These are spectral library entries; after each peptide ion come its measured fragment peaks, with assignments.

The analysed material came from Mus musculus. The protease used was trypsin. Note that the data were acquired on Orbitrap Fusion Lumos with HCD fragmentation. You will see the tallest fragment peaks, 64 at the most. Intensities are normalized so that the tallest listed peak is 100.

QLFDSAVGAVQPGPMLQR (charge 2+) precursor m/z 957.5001
• (120.080, 7%) = imm. F
• (124.914, 7%)
• (127.455, 6%)
• (171.385, 8%)
• (173.127, 11%)
• (175.118, 16%) = y1
• (178.265, 68%)
• (189.383, 9%)
• (210.023, 10%)
• (214.153, 11%) = a2
• (234.378, 8%)
• (242.146, 11%) = b2
• (258.143, 10%) = int SAV
• (300.083, 9%)
• (336.192, 9%)
• (390.753, 9%)
• (487.210, 11%) = b4-NH3
• (612.254, 12%)
• (627.278, 11%)
• (630.260, 9%)
• (644.300, 12%) = b6-H2O
• (662.311, 19%) = b6
• (737.915, 9%)
• (788.822, 13%)
• (798.428, 78%) = y7
• (909.452, 11%) = y8-NH3
• (926.485, 45%) = y8
• (927.476, 12%)
• (948.493, 18%) = precursor-H2O^2
• (948.972, 18%) = precursor-NH3^2
• (976.493, 14%)
• (1025.547, 20%) = y9
• (1096.569, 20%) = y10
• (1148.967, 10%)
• (1149.492, 20%)
• (1153.612, 100%) = y11
• (1249.598, 12%)
• (1252.654, 33%) = b13-H2O
• (1323.707, 18%) = y13
• (1406.703, 14%)
• (1410.737, 14%) = y14
• (1525.727, 17%)
• (1577.307, 10%)
• (1672.804, 19%) = y16
Probability correct: 99%

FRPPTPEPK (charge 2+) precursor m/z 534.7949
• (127.086, 6%)
• (129.102, 17%) = y1-H2O
• (136.076, 11%)
• (147.113, 11%) = y1
• (155.082, 17%)
• (173.092, 7%)
• (175.119, 6%)
• (178.264, 9%)
• (195.088, 9%)
• (216.098, 8%)
• (226.155, 18%) = y2-H2O
• (244.165, 90%) = y2
• (244.194, 5%)
• (274.118, 7%)
• (287.150, 21%) = b2-NH3
• (301.130, 21%)
• (304.177, 18%) = b2
• (319.146, 5%)
• (330.158, 6%)
• (357.144, 7%)
• (367.636, 5%)
• (368.661, 7%)
• (376.642, 14%)
• (400.662, 6%)
• (404.135, 10%)
• (425.171, 5%)
• (426.172, 7%)
• (440.161, 5%)
• (440.656, 10%)
• (449.166, 27%)
• (458.174, 97%)
• (470.264, 7%) = y4
• (495.209, 10%)
• (506.703, 10%)
• (517.234, 6%)
• (525.297, 5%)
• (525.791, 8%) = precursor-H2O^2
• (526.209, 11%)
• (558.196, 6%)
• (582.242, 9%)
• (597.209, 9%)
• (599.328, 16%) = b5
• (615.216, 23%)
• (633.282, 6%)
• (634.280, 6%)
• (649.287, 5%)
• (654.322, 7%)
• (659.311, 9%)
• (689.838, 14%)
• (695.270, 5%)
• (747.404, 5%) = y7-H2O
• (752.279, 10%)
• (765.421, 21%) = y7
• (782.303, 8%)
• (797.431, 23%) = a7
• (800.314, 5%)
• (807.407, 5%) = b7-H2O
• (825.425, 88%) = b7
• (851.339, 6%)
• (852.359, 14%)
• (853.349, 7%)
• (880.302, 9%)
• (897.331, 16%)
• (915.342, 100%)
Probability correct: 99%

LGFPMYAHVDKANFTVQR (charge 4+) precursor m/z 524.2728
• (120.081, 50%) = imm. F
• (129.103, 8%)
• (136.076, 6%) = imm. Y
• (145.097, 4%)
• (153.102, 7%) = b2-H2O
• (159.091, 6%)
• (171.113, 10%) = b2
• (173.092, 6%)
• (175.119, 8%) = y1
• (177.102, 17%)
• (197.129, 8%)
• (201.106, 14%) = int PM-CO
• (215.139, 18%)
• (225.123, 4%)
• (229.100, 11%) = int PM
• (243.134, 4%)
• (288.203, 8%)
• (339.165, 9%)
• (392.163, 8%) = int PMY
• (402.246, 6%) = y3
• (417.244, 8%)
• (442.272, 15%)
• (444.976, 8%) = y15^4
• (445.227, 7%) = y15^4 M+1
• (452.216, 5%)
• (463.200, 4%) = int PMYA
• (482.273, 5%) = y8^2
• (497.248, 6%)
• (503.291, 15%) = y4
• (504.279, 36%)
• (506.247, 7%)
• (515.264, 5%)
• (516.936, 7%) = y13^3
• (539.789, 4%) = y9^2
• (545.344, 4%)
• (560.614, 9%) = y14^3
• (586.959, 5%)
• (587.288, 8%)
• (589.322, 7%) = y10^2
• (592.967, 100%) = y15^3
• (600.262, 7%) = int PMYAH
• (641.988, 9%) = y16^3
• (650.362, 11%) = y5
• (657.850, 20%) = y11^2
• (658.337, 13%)
• (661.332, 4%)
• (690.359, 21%)
• (693.366, 17%) = y12^2
• (699.320, 4%)
• (764.405, 12%) = y6
• (766.391, 6%) = y13-NH3^2
• (774.900, 35%) = y13^2
• (776.391, 5%)
• (777.383, 7%)
• (786.488, 5%)
• (787.373, 4%)
• (804.397, 26%)
• (835.442, 10%) = y7
• (840.422, 23%) = y14^2
• (874.511, 8%)
• (888.947, 32%) = y15^2
• (963.546, 6%) = y8
• (1078.561, 10%) = y9
• (1177.629, 7%) = y10
Probability correct: 90%